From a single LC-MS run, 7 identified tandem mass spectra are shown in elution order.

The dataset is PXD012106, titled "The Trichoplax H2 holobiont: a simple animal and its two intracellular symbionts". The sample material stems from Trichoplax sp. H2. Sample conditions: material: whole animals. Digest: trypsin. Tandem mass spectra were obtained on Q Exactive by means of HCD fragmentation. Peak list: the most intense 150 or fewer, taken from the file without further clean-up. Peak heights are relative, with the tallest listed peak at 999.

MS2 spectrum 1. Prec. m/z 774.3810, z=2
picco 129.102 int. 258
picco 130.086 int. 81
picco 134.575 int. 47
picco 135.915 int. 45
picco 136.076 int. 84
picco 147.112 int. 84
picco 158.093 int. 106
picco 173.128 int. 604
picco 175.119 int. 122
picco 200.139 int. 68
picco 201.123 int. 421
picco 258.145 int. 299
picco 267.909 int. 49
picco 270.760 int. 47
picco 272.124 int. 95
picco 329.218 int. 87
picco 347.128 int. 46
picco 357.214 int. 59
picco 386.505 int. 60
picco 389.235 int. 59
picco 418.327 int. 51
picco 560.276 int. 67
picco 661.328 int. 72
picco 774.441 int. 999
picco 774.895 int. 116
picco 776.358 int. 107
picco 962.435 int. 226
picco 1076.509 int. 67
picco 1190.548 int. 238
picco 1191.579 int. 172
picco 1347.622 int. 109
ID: SIGVDIWDTAGQER as its M+1 isotope
How sure: firm
Runners-up: none in contention
Marked peaks:
m/z 158.093: y1-NH3
m/z 173.128: a2
m/z 175.119: y1
m/z 201.123: b2
m/z 258.145: b3
m/z 272.124: int(GVD)
m/z 329.218: a4
m/z 357.214: b4
m/z 560.276: y5
m/z 661.328: y6
m/z 776.358: y7
m/z 962.435: y8
m/z 1190.548: y10

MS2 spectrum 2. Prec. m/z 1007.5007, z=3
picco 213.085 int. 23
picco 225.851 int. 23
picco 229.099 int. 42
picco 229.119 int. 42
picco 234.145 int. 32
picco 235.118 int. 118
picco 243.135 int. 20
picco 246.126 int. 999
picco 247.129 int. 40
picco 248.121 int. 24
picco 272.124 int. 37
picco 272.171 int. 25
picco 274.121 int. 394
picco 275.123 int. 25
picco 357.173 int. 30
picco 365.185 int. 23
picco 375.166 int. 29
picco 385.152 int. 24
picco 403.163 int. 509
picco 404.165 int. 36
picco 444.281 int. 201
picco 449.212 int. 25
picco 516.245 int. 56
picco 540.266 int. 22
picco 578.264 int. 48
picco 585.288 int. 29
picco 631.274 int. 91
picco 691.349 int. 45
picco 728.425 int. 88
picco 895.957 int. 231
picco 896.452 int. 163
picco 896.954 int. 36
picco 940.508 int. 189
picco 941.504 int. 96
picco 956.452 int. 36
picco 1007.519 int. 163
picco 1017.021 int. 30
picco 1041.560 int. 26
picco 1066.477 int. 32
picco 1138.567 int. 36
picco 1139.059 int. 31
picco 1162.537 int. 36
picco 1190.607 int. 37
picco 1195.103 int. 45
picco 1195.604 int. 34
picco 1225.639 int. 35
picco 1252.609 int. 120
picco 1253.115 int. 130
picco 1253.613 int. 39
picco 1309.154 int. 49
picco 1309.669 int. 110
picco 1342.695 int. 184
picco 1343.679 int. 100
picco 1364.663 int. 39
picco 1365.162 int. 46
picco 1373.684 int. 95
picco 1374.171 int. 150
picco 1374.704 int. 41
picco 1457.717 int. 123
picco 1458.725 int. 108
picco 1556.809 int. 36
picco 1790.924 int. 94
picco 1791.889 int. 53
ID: C[Carbamidomethyl]IEIDLNELEPHVN[Deamidated]GPFTPDLGNPISK as its M+1 isotope
How sure: good
Runners-up: none in contention
Marked peaks:
m/z 213.085: int(PD)
m/z 229.119: int(ID)
m/z 234.145: y2
m/z 235.118: int(PH)
m/z 243.135: int(IE)
m/z 246.126: a2
m/z 247.129: a2 iso1
m/z 272.124: int(VN[Deamidated]G)
m/z 274.121: b2
m/z 275.123: b2 iso1
m/z 357.173: int(LNE)
m/z 375.166: a3
m/z 385.152: b3-H2O
m/z 403.163: b3
m/z 404.165: b3 iso1
m/z 444.281: y4
m/z 449.212: int(PHVN[Deamidated])
m/z 516.245: b4
m/z 631.274: b5
m/z 728.425: y7
m/z 895.957: y17++
m/z 896.452: y17++ iso1
m/z 896.954: y17++ iso2
m/z 940.508: y9
m/z 941.504: y9 iso1
m/z 1017.021: y19++
m/z 1041.560: y10
m/z 1138.567: y21++
m/z 1139.059: y21++ iso1
m/z 1195.103: y22++
m/z 1195.604: y22++ iso1
m/z 1252.609: y23++
m/z 1253.115: y23++ iso1
m/z 1253.613: y23++ iso2
m/z 1309.154: y24++
m/z 1342.695: y13
m/z 1364.663: y25-H2O++
m/z 1365.162: y25-H2O++ iso1
m/z 1373.684: y25++
m/z 1457.717: y14
m/z 1458.725: y14 iso1
m/z 1556.809: y15
m/z 1790.924: y17

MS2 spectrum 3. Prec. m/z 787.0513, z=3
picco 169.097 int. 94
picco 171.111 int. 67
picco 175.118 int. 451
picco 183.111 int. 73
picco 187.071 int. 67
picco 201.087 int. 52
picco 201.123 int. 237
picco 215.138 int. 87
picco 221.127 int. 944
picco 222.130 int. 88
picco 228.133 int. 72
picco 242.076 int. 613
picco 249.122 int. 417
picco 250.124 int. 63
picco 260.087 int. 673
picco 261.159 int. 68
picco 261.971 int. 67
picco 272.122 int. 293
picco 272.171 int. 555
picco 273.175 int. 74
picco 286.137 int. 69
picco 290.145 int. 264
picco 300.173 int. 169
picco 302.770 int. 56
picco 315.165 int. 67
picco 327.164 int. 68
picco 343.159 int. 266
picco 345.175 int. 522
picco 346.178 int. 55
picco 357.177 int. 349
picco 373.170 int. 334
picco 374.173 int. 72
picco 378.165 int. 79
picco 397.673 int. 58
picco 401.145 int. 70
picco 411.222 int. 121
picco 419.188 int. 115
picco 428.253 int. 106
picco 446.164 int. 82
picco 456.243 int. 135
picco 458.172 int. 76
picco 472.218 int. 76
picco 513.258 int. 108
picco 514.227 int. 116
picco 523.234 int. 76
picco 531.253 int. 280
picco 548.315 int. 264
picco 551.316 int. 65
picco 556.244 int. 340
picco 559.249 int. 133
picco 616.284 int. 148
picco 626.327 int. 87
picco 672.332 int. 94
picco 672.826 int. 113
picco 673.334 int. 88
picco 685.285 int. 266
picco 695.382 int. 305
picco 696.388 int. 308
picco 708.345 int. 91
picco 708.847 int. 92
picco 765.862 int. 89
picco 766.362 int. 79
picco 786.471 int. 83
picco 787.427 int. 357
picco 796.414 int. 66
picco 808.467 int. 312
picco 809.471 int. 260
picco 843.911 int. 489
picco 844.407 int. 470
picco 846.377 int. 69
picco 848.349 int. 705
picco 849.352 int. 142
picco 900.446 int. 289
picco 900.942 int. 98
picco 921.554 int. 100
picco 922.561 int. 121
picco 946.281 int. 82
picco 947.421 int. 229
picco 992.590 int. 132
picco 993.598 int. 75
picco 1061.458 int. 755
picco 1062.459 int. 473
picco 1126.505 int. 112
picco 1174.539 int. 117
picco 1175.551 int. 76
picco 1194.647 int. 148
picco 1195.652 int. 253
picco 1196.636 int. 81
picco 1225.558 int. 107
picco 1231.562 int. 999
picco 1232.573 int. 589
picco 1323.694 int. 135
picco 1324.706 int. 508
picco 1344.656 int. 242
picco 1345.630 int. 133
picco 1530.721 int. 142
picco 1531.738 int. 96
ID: GSDLWLGVDALGINVYEHEDR as its M+1 isotope
How sure: firm
Runners-up: none in contention
Marked peaks:
m/z 171.111: int(LG)
m/z 175.118: y1
m/z 187.071: int(DA)
m/z 228.133: int(IN)
m/z 242.076: b3-H2O
m/z 260.087: b3
m/z 272.122: int(GVD)
m/z 286.137: int(VDA)
m/z 290.145: y2
m/z 343.159: int(GVDA)
m/z 345.175: a4
m/z 346.178: a4 iso1
m/z 357.177: int(DALG)
m/z 373.170: b4
m/z 374.173: b4 iso1
m/z 419.188: y3
m/z 531.253: a5
m/z 556.244: y4
m/z 559.249: b5
m/z 616.284: y10++
m/z 672.332: b6
m/z 672.826: y11++
m/z 673.334: y11++ iso1
m/z 685.285: y5
m/z 708.345: y12++
m/z 708.847: y12++ iso1
m/z 765.862: y13++
m/z 766.362: y13++ iso1
m/z 843.911: y15++
m/z 844.407: y15++ iso1
m/z 848.349: y6
m/z 849.352: y6 iso1
m/z 900.446: y16++
m/z 900.942: y16++ iso1
m/z 947.421: y7
m/z 1061.458: y8
m/z 1062.459: y8 iso1
m/z 1174.539: y9
m/z 1175.551: y9 iso1
m/z 1231.562: y10
m/z 1232.573: y10 iso1
m/z 1344.656: y11
m/z 1530.721: y13

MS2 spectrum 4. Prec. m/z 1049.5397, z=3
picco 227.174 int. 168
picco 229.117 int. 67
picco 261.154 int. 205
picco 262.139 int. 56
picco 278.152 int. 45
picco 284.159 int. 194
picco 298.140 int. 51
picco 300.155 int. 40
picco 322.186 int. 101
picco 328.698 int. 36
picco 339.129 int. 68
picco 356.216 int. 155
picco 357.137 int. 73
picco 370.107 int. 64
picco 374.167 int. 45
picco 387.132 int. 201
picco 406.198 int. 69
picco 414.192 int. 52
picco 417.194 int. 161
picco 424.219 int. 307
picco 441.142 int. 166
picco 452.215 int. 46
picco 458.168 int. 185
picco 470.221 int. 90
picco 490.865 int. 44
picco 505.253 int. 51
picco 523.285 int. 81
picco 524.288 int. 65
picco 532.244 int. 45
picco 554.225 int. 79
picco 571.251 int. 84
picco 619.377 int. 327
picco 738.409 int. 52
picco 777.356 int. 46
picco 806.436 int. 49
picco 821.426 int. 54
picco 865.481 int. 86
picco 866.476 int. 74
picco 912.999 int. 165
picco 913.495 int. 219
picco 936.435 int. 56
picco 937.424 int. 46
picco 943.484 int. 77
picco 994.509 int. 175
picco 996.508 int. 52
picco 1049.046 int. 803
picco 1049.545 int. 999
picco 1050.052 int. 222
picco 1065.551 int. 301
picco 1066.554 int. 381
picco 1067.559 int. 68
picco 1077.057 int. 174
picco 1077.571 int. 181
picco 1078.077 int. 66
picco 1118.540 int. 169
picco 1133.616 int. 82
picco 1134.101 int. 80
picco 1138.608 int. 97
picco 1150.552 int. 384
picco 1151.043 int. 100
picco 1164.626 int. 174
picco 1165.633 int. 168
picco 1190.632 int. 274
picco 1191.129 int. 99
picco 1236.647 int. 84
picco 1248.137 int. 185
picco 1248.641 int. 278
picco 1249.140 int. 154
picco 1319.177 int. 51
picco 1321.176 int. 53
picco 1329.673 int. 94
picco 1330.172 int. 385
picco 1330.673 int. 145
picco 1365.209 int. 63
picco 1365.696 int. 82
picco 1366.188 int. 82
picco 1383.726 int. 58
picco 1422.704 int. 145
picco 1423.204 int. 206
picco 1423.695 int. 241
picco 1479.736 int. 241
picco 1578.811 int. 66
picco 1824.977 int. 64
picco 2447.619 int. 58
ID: TSIDAYDNLDNVALAQQLEKHELLEFR as its M+1 isotope
How sure: good
Runners-up: none in contention
Marked peaks:
m/z 284.159: b3-H2O
m/z 300.155: int(IDA)
m/z 322.186: y2
m/z 356.216: int(ELL)
m/z 417.194: b4
m/z 470.221: b5-H2O
m/z 806.436: y6
m/z 912.999: y15++
m/z 913.495: y15++ iso1
m/z 943.484: y7
m/z 1077.057: y18++
m/z 1133.616: y19++
m/z 1190.632: y20++
m/z 1191.129: y20++ iso1
m/z 1248.137: y21++
m/z 1248.641: y21++ iso1
m/z 1249.140: y21++ iso2
m/z 1321.176: y22-NH3++
m/z 1329.673: y22++
m/z 1330.172: y22++ iso1
m/z 1330.673: y22++ iso2
m/z 1365.209: y23++
m/z 1422.704: y24++
m/z 1423.204: y24++ iso1
m/z 1423.695: y24++ iso2
m/z 1824.977: y15

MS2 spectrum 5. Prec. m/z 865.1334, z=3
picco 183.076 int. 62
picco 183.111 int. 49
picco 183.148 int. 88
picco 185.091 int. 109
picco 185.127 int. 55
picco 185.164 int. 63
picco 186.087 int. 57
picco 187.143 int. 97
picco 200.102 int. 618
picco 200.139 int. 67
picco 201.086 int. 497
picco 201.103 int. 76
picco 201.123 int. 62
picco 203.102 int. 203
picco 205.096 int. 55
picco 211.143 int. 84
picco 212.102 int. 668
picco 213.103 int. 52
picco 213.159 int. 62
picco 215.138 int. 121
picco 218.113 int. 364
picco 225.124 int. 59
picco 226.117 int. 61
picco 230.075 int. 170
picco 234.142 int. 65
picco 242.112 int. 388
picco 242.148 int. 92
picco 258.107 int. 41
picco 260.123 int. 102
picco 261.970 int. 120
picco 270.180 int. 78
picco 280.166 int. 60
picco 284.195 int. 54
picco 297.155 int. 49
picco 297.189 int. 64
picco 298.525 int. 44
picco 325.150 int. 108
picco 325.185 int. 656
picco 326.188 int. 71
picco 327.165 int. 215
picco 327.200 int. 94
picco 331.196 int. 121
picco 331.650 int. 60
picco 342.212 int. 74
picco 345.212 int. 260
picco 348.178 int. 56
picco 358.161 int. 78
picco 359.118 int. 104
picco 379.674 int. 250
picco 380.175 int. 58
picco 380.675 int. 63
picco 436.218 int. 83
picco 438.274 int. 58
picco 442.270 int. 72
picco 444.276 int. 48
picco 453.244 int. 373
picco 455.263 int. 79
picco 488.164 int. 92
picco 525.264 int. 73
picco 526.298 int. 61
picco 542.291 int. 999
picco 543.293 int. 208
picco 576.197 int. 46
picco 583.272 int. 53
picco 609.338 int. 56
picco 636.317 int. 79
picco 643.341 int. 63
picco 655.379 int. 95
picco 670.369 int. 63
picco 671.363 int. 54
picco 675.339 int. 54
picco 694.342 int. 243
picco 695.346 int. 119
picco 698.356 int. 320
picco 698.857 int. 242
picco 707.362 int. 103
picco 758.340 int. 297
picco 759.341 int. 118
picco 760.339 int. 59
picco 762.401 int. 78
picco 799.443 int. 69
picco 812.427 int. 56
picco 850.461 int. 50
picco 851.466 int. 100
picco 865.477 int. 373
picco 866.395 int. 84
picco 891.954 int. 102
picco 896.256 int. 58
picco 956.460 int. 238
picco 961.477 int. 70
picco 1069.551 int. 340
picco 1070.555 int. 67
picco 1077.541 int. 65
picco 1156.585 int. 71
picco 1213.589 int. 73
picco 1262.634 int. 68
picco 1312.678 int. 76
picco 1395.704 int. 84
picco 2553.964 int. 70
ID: NDEELNKLLSGVTIAQGGVLPNIQA
How sure: firm
Runners-up: none in contention
Marked peaks:
m/z 200.102: y2-H2O
m/z 201.086: y2-NH3
m/z 201.103: y2-H2O iso1
m/z 218.113: y2
m/z 230.075: b2
m/z 270.180: int(GVL)
m/z 325.185: int(LPN)
m/z 326.188: int(LPN) iso1
m/z 327.200: int(GGVL)
m/z 331.196: y3
m/z 359.118: b3
m/z 453.244: int(PNIQ)
m/z 488.164: b4
m/z 525.264: y5-NH3
m/z 542.291: y5
m/z 543.293: y5 iso1
m/z 655.379: y6
m/z 698.356: b13-H2O++
m/z 698.857: b13-H2O++ iso1
m/z 707.362: b13++
m/z 851.466: y9-NH3
m/z 891.954: b17++
m/z 956.460: b8
m/z 961.477: b19-NH3++
m/z 1069.551: b9
m/z 1070.555: b9 iso1
m/z 1156.585: b10
m/z 1213.589: b11
m/z 1312.678: b12
m/z 1395.704: b13-H2O

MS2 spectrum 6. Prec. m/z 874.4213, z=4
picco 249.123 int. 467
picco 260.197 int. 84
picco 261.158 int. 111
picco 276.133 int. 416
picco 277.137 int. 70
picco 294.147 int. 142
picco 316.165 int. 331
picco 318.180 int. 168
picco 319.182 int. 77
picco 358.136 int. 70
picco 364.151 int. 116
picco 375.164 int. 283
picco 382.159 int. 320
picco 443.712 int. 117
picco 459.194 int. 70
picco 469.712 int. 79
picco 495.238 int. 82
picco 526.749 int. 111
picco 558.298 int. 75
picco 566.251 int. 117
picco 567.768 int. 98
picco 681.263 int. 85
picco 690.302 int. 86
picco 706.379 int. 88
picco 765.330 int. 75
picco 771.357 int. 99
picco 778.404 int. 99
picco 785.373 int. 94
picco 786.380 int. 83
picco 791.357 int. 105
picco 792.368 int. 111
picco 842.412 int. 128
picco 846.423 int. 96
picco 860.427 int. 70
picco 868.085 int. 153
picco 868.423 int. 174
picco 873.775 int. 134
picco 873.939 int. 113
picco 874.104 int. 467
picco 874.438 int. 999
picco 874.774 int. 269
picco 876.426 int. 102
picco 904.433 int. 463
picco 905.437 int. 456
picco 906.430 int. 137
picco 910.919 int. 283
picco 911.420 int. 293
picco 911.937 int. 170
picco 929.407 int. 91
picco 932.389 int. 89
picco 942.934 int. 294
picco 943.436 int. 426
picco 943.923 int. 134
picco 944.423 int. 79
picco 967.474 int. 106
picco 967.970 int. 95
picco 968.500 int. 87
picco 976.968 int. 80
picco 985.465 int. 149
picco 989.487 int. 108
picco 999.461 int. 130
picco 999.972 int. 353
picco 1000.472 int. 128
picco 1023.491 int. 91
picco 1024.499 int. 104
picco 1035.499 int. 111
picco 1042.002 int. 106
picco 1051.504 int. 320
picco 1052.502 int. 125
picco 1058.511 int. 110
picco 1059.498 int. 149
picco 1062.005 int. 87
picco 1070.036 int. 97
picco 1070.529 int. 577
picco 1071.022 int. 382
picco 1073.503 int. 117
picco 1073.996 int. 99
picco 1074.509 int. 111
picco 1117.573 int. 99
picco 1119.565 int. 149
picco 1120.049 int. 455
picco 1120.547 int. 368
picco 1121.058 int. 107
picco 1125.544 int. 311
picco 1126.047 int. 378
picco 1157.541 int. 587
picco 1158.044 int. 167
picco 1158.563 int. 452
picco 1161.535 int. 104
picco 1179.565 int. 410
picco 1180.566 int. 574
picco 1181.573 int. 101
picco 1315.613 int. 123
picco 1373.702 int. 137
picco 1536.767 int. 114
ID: FRC[Carbamidomethyl]PETLFQPAFIGMESAGIHETTYNSIM[Oxidation]K as its M+3 isotope
How sure: good
Runners-up: FRC[Carbamidomethyl]PETLFQPAFIGM[Oxidation]ESAGIHETTYNSIMK as its M+3 isotope (speculative)
The site of the modification is ambiguous.
Marked peaks for the leading candidate:
m/z 294.147: y2
m/z 443.712: b7-H2O++
m/z 690.302: b5
m/z 771.357: y6
m/z 791.357: b6
m/z 792.368: b6 iso1
m/z 904.433: b7
m/z 905.437: b7 iso1
m/z 942.934: y17++
m/z 943.436: y17++ iso1
m/z 967.474: y18-CH4SO++
m/z 967.970: y18-CH4SO++ iso1
m/z 999.461: y18++
m/z 999.972: y18++ iso1
m/z 1000.472: y18++ iso2
m/z 1042.002: b18++
m/z 1051.504: b8
m/z 1052.502: b8 iso1
m/z 1062.005: b19-NH3++
m/z 1161.535: b9-H2O
m/z 1179.565: b9
m/z 1180.566: b9 iso1
m/z 1181.573: b9 iso2

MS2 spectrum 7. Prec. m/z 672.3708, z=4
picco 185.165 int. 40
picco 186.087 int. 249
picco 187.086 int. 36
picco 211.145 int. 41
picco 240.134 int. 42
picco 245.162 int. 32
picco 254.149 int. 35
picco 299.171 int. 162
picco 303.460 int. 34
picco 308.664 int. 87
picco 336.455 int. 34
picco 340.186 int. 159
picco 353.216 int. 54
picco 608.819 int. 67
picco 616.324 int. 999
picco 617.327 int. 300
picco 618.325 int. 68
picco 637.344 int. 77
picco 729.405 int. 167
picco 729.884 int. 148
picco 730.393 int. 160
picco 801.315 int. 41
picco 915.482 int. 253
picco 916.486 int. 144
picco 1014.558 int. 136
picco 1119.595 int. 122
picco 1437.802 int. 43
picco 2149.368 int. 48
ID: ANLVAIAHDVDPIELVVWLPALC[Carbamidomethyl]R as its M+2 isotope
How sure: good
Runners-up: none in contention
Marked peaks:
m/z 186.087: b2
m/z 211.145: int(PI)
m/z 299.171: b3
m/z 308.664: y5++
m/z 340.186: int(PIE)
m/z 608.819: b12++
m/z 616.324: y5
m/z 617.327: y5 iso1
m/z 729.405: y6
m/z 729.884: b14++
m/z 730.393: b14++ iso1
m/z 915.482: y7
m/z 916.486: y7 iso1
m/z 1014.558: y8
m/z 1119.595: b11